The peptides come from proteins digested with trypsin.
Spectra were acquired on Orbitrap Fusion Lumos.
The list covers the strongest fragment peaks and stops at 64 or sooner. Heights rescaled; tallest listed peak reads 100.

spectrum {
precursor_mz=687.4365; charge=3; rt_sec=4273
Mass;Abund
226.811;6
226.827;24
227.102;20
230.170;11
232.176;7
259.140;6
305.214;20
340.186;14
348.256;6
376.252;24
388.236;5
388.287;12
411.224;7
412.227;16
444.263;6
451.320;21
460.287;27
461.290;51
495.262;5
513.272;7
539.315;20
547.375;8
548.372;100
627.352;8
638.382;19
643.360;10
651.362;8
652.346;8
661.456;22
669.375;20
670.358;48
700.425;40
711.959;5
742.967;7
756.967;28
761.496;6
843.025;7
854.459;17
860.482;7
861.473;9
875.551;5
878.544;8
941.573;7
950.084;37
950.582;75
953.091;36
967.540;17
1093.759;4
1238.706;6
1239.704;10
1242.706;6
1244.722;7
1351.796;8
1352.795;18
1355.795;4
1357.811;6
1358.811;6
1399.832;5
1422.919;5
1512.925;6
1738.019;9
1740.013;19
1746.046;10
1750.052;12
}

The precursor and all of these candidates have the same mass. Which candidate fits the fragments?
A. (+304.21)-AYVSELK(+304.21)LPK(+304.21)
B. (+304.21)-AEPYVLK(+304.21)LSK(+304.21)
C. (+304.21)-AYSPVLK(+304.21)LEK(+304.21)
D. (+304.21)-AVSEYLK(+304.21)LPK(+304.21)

It's A: (+304.21)-AYVSELK(+304.21)LPK(+304.21). Totals of matched b and y ions: 17 for A, 3 for B, 5 for C and 13 for D.

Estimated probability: 0.99
Explained peaks:
- 451.320: y1 +K(+304.21)
- 548.372: y2 +P
- 661.456: y3 +L
- 1093.759: y4 +K(+304.21)
- 1422.919: y7 +SEL
- 711.959: y7²⁺
- 761.496: y8²⁺ +V
- 843.025: y9²⁺ +Y
- 376.252: b1 +(+304.21)-A
- 539.315: b2 +Y
- 638.382: b3 +V
- 854.459: b5 +SE
- 967.540: b6 +L
- 1399.832: b7 +K(+304.21)
- 700.425: b7²⁺
- 1512.925: b8 +L
- 756.967: b8²⁺
- 348.256: a1
- 305.214: intact tag